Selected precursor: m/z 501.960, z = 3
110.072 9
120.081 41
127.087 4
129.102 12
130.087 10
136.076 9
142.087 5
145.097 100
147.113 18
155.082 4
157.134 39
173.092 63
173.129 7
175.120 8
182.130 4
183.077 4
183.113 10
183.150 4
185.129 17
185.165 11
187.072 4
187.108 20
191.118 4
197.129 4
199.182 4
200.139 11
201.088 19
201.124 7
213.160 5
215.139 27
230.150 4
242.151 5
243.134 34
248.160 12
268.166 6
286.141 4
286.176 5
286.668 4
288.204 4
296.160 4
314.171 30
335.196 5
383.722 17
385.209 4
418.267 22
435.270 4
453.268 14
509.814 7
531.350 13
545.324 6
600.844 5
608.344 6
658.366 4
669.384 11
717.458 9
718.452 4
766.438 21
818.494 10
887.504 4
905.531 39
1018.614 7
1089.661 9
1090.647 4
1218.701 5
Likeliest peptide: TAIEAISTK(+58.01)LGLTK
Confidence: 75%
Neutral mass: 1502.858 Da
Annotation:
129.102,y1-H2O
130.087,y1-NH3
145.097,a2
147.113,y1
155.082,b2-H2O
157.134,int AI-CO
173.092,b2
183.077,int EA-H2O
185.129,int AI
197.129,int LT-H2O
201.088,int EA
201.124,y4-NH3++
215.139,int LT
230.150,y2-H2O
243.134,int IE
248.160,y2
268.166,b3-H2O
286.176,b3
296.160,int AIE-H2O
314.171,int AIE
385.209,int AIEA
418.267,y4
453.268,y8++
509.814,y9++
531.350,y5
545.324,y10++
600.844,y11-H2O++
717.458,y6
818.494,y7
905.531,y8
1018.614,y9
1089.661,y10
1218.701,y11

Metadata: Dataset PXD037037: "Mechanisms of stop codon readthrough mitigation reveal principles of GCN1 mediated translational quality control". The study's record names Caenorhabditis elegans and Homo sapiens. enzyme=trypsin. Tandem mass spectra were obtained on Q Exactive HF by means of HCD fragmentation.